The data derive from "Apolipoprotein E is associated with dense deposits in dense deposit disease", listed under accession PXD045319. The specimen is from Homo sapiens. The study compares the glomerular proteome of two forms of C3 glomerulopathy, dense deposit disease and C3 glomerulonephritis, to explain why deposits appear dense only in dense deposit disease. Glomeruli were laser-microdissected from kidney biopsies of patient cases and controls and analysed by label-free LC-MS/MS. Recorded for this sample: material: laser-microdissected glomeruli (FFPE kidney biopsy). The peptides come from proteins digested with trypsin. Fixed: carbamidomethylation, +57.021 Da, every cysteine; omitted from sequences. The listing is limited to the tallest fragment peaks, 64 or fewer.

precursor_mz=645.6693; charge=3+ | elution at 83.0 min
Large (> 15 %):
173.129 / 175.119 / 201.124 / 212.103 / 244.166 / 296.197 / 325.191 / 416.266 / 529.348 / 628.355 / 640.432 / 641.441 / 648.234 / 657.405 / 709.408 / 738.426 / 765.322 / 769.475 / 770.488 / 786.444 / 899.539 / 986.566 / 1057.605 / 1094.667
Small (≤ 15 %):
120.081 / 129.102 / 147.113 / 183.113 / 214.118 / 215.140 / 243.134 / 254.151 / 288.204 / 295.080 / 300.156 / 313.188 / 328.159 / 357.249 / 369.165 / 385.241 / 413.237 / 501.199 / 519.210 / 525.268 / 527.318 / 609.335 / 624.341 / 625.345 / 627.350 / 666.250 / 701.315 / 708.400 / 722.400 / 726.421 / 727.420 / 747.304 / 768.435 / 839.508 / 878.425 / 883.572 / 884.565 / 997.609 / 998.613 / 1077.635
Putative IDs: {"EELM[+15.9949]M[+15.9949]VLASLEQLQIR": 0.99}
Molecular formula: C82H143N21O28S2 | Theoretical neutral mass: 1933.9853 Da | Explained intensity: 37% | Bond coverage: 12 of 15 | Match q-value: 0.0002 | Organism: Homo sapiens | Measured neutral mass: 1933.986 Da
Ions assigned:
ion	m/z
y1	175.119
y2	288.204
y3	416.266
y4	529.348
y5	657.405
y6	786.444
y7	899.539
y8	986.566
y9	1057.605
b4	519.210
b5	666.250
b6	765.322
y6-H2O	768.435
b4-H2O	501.199
b5-H2O	648.234
b6-CH4SO	701.315
b6-H2O	747.304
precursor-CH4SO 3+	624.341